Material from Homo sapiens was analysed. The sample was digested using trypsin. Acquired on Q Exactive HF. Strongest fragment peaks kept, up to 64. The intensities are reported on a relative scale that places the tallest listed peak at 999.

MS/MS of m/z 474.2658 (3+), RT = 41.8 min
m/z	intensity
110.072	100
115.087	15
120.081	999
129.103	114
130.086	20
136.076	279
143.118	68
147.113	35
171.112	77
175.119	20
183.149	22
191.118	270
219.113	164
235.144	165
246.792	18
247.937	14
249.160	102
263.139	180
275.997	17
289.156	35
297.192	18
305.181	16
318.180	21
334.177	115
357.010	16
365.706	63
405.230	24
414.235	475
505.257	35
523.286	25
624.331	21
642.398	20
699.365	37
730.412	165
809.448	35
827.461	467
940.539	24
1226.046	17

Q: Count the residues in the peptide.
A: 13 amino acid residues.

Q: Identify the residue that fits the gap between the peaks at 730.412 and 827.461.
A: Subtraction gives 97.049, which matches the residue mass of proline (P) (97.053).

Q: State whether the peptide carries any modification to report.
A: Nope.

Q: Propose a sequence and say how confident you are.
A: {"FAVYLPPKAETGK": 0.99}

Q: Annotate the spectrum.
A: imm. F at 120.081, y8(2+) at 414.235, y8 at 827.461, imm. Y at 136.076, a2 at 191.118, internal VY at 263.139, internal VY-28 at 235.144, y7 at 730.412, b2 at 219.113, internal AVY at 334.177, y1-18 at 129.103, internal AV at 171.112, internal AV-28 at 143.118, y7(2+) at 365.706, y8-18 at 809.448, y5 at 505.257, y1 at 147.113, internal PPKAE at 523.286, y8-18(2+) at 405.230, y9 at 940.539, internal PPKAET at 624.331, b3 at 318.180, y1-17 at 130.086, internal PKA at 297.192, y3 at 305.181

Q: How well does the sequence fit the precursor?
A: Calculated m/z: 474.2660; error: -0.4 ppm.

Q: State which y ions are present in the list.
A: y1, y3, y5, y7, y8 and y9.